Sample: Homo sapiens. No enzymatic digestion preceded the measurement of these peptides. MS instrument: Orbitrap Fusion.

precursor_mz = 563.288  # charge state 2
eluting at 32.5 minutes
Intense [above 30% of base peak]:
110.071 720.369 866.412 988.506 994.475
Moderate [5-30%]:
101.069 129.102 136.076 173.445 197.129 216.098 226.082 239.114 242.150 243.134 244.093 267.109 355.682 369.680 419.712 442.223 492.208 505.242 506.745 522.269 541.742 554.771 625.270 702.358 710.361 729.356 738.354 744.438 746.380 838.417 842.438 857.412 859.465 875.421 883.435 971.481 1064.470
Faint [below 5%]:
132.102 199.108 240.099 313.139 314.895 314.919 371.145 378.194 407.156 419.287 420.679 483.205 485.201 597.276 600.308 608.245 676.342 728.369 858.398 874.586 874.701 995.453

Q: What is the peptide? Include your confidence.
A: HEDRSIQQI
ID confidence: 0.99

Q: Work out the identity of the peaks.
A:
ion	m/z
Imm-H	110.071
y1	132.102
a2	239.114
y2-18	242.150
y2-17	243.134
b2	267.109
b5(2+)	313.139
b6(2+)	369.680
prec-17(2+)	554.771
a5	597.276
b5-17	608.245
b5	625.270
a6	710.361
b6	738.354
y6	744.438
a7	838.417
y7-17	842.438
y7	859.465
b7	866.412
y8-17	971.481
y8	988.506
b8	994.475
Another precursor seems to contribute: NEYPTPRSY/2 at m/z 563.76, with b2 244.093, b3 407.156, y4 522.269, y6 720.369, y7 883.435